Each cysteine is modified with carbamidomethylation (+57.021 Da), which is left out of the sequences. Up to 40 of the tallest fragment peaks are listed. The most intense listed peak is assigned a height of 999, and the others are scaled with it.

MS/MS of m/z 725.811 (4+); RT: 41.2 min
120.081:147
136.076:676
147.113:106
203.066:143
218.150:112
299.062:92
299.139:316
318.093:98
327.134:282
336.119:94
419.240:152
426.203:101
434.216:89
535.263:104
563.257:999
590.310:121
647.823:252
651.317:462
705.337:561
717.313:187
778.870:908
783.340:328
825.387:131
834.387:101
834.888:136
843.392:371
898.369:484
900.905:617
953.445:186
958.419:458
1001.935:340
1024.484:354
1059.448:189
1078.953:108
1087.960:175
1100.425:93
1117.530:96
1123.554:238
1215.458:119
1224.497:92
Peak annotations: 147.113 -> y1, 218.150 -> y2, 590.310 -> y10^2+, 647.823 -> y11^2+, 705.337 -> y12^2+, 778.870 -> y13^2+, 843.392 -> y14^2+, 900.905 -> y15^2+, 958.419 -> y16^2+, 1001.935 -> y17^2+, 1059.448 -> y18^2+, 1087.960 -> y19^2+, 434.216 -> b4, 563.257 -> b5, 783.340 -> b7, 898.369 -> b8, 1100.425 -> b10, 1215.458 -> b11, 834.387 -> y14-H2O^2+, 1078.953 -> y19-H2O^2+, 535.263 -> a5, 203.066 -> internal DS, 318.093 -> internal DSD, 336.119 -> internal YGD, 120.081 -> immonium F, 136.076 -> immonium Y, 834.888 -> y14-H2O^2+ iso1
Suggested sequence: RYGGEYGDSDDEFDDSFDRQSIQAK - 0.99
Modified residues: none
Chemical formula: C122H174N34O49
Calculated monoisotopic mass: 2899.2169 Da
Share of listed intensity explained: 75%
Bonds covered: 14 of 24
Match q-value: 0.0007
Protein: Condensin complex subunit dpy-26 (dpy-26, G5EGE9)
Residues: 977-1001
Organism: Caenorhabditis elegans
Precursor neutral mass: 2899.215 Da
Order not fixed by the main ion series: R1-G4, S16-Q23

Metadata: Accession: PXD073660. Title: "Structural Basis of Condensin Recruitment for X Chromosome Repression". The biological source of the sample is Caenorhabditis elegans. Recorded for this sample: treatment: BS3 cross-linking; dose: 0.5 mM BS3; extract: in-gel trypsin digest of cross-linked bands. Protein cleavage by trypsin. Mass spectrometer used: Orbitrap Ascend.